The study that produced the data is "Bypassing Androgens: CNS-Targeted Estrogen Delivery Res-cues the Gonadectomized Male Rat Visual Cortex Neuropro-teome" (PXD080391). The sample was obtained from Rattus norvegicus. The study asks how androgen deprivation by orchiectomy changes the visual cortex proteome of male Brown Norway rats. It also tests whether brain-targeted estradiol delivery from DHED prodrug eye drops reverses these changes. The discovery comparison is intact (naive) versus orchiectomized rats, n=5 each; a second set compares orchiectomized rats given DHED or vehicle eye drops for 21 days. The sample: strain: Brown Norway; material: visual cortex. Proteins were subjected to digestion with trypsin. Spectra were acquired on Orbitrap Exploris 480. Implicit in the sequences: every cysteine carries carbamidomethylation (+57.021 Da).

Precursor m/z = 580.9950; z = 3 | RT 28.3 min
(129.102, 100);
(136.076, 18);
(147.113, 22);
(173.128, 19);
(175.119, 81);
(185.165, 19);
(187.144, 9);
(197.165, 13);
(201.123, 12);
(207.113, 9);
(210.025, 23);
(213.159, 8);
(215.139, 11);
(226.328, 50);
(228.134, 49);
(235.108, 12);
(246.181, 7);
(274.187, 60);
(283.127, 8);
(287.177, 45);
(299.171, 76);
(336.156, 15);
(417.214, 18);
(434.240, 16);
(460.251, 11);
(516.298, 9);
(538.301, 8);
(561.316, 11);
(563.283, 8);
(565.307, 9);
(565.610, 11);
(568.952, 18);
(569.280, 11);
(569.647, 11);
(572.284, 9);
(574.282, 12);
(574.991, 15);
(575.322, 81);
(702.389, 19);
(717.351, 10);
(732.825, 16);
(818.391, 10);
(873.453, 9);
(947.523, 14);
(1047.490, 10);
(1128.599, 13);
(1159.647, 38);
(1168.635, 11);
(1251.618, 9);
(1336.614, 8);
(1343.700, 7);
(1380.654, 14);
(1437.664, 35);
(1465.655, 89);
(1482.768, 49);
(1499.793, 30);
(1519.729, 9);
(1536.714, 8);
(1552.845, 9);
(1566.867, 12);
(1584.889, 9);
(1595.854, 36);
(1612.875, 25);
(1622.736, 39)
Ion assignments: y1 +R 175.119 | y4 2+ +LRE 287.177 | y5 +E 702.389 | y9 1128.599 | y12 +SQR 1499.793 | y13 +L 1612.875 | y13 3+ 538.301 | b10 1168.635 | b13 +LRE 1566.867 | y12-NH3 1482.768 | y13-NH3 1595.854 | parent-H2O 3+ 574.991 | parent-NH3 3+ 575.322
Match: KLSQRPTVEELRER, 90%
Theoretical neutral mass: 1739.9642 Da
Error: -0.6 ppm
Matched intensity: 29%
Backbone bonds with an ion: 6 of 13
Protein: Phosphatase and actin regulator 1 (Phactr1, P62024)
Protein positions: 503-516
Species: Rattus norvegicus
Observed mass: 1739.963 Da